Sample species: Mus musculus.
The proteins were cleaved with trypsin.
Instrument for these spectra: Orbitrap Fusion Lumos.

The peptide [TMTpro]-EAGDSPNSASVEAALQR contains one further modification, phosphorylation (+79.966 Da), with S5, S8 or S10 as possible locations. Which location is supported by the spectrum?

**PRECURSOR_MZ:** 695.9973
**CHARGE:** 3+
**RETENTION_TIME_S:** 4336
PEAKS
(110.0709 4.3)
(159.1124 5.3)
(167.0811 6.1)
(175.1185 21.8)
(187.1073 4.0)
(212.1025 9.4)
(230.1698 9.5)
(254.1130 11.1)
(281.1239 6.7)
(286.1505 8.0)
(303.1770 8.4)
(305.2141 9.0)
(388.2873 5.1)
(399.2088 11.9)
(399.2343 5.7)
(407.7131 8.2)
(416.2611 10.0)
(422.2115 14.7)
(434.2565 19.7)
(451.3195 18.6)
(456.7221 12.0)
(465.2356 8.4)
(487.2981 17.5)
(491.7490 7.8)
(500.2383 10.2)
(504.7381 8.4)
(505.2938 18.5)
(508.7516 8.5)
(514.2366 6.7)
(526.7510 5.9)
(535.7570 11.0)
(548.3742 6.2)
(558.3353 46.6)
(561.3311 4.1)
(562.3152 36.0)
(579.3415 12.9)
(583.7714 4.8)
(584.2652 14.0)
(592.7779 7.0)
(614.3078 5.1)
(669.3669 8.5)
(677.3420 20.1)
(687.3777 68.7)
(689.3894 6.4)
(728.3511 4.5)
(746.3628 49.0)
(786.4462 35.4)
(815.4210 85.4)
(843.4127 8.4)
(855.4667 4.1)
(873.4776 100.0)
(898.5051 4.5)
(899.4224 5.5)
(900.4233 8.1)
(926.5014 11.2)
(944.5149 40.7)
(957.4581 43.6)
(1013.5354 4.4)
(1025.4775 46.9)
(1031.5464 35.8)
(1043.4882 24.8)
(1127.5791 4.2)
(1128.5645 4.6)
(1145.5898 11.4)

The modification lies on S5, hence [TMTpro]-EAGDS[Phospho]PNSASVEAALQR. Putting the modification on S5 matches y10 at 1031.5464 and y11 at 1145.5898; putting it on S8 does not. Evidence: y8 at 873.4776, y9 at 944.5149 and y10 at 1031.5464. Fits S5. Does not fit S10.

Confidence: 0.99
Marked peaks:
- 873.4776: y8
- 687.3777: y6
- 746.3628: b5-H3PO4
- 558.3353: y5
- 957.4581: b7-H3PO4
- 944.5149: y9
- 562.3152: b3
- 1031.5464: y10
- 786.4462: y7
- 1043.4882: prec 2+
- 175.1185: y1
- 677.3420: b4
- 434.2565: b1
- 505.2938: b2
- 487.2981: y4
- 1145.5898: y11
- 926.5014: y9-H2O
- 416.2611: y3
- 212.1025: PN internal
- 305.2141: intact tag
- 669.3669: y6-H2O
- 843.4127: b6-H3PO4
- 303.1770: y2
- 286.1505: y2-NH3
- 399.2343: y3-NH3
- 159.1124: SV-CO internal
- 1128.5645: y11-NH3
- 1013.5354: y10-H2O
- 1127.5791: y11-H2O
- 855.4667: y8-H2O
- 187.1073: SV internal